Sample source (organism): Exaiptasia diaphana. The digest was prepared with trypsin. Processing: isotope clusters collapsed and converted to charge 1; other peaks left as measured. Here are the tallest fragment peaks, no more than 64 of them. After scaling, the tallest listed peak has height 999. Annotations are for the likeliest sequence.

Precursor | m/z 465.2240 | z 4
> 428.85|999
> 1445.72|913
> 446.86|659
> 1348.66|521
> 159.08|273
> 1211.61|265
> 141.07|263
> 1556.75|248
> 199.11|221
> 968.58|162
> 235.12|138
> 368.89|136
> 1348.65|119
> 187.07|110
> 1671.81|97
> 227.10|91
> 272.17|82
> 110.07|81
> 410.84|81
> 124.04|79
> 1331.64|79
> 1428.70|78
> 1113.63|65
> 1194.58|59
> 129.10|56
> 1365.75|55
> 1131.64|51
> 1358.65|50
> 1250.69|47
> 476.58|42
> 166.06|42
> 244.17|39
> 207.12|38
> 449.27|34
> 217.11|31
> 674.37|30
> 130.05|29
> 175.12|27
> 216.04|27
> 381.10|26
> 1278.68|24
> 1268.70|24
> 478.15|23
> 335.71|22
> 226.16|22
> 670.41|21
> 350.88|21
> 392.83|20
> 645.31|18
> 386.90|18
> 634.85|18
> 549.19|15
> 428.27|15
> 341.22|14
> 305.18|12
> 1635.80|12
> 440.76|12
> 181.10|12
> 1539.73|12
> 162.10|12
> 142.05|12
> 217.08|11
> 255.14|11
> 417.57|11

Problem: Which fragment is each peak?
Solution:
m/z 175.12: y1
m/z 272.17: y2
m/z 428.27: y3
m/z 670.41: y5
m/z 335.71: y5++
m/z 449.27: y7++
m/z 968.58: y8
m/z 1211.61: y9
m/z 1348.66: y10
m/z 1445.72: y11
m/z 1671.81: y13
m/z 187.07: b2
m/z 255.14: y2-NH3
m/z 440.76: y7-NH3++
m/z 1194.58: y9-NH3
m/z 1331.64: y10-NH3
m/z 1428.70: y11-NH3
m/z 1556.75: y12-H2O
m/z 159.08: a2
m/z 199.11: internal EP-CO
m/z 207.12: internal PH-CO
m/z 227.10: internal EP
m/z 235.12: internal PH
m/z 381.10: internal HY[Phospho]
m/z 478.15: internal PHY[Phospho]
m/z 549.19: internal PHY[Phospho]A
m/z 110.07: imm H
m/z 216.04: imm Y(ph)

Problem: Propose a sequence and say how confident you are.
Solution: GEPEPHY[Phospho]AQVNKRPR
Match confidence: very strong, 99%

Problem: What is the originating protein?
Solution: Tight junction protein ZO-1-like (A0A913X555), residues 150 to 164.

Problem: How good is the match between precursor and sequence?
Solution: Theoretical m/z = 465.2244, thus error = -0.8 ppm.

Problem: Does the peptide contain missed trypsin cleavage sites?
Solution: The missed-cleavage count is 1, with no cut after K12.

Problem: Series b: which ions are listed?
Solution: b2.